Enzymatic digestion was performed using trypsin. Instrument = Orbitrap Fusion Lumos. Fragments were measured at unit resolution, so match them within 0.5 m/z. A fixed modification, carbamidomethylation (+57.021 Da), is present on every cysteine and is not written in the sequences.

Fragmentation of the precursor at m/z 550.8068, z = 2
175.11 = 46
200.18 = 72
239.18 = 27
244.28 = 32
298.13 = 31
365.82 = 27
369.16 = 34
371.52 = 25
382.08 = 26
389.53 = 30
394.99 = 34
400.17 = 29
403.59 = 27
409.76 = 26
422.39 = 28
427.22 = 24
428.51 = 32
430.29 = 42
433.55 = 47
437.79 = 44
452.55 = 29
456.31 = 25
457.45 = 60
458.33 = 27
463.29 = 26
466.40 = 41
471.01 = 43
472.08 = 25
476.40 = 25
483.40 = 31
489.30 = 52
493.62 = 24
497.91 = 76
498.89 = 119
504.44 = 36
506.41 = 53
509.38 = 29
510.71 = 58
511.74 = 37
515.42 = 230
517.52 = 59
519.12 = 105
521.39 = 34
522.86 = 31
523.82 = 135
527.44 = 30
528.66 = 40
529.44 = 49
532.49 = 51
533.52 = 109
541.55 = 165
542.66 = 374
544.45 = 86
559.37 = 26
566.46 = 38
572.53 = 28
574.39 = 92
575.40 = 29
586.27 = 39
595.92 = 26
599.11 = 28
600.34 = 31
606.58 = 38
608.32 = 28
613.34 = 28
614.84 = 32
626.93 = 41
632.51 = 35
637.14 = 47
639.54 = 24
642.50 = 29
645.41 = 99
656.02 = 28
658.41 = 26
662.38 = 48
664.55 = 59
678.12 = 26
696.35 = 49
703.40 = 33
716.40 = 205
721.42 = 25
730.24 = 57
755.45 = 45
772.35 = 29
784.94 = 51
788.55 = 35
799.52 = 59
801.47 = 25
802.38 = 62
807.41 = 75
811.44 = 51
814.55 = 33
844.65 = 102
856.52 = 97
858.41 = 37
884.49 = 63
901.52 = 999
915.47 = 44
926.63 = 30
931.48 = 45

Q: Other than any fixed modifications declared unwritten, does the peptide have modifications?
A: No reportable modification.

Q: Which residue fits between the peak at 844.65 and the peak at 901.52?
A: That is a gap of 56.87, so it matches glycine (G) (residue mass 57.02).

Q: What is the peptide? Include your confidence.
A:
1. AKGQAEEIVR, probability 0.95

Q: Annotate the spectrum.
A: 175.11 is y1 | 645.41 is y5 | 716.40 is y6 | 844.65 is y7 | 901.52 is y8 | 515.42 is y9 2+ | 200.18 is b2 | 456.31 is b5 | 884.49 is y8-NH3 | 239.18 is b3-H2O | 696.35 is b7-H2O | 542.66 is p-NH3 2+

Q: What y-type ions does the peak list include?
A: y1, y5, y6, y7, y8 and y9.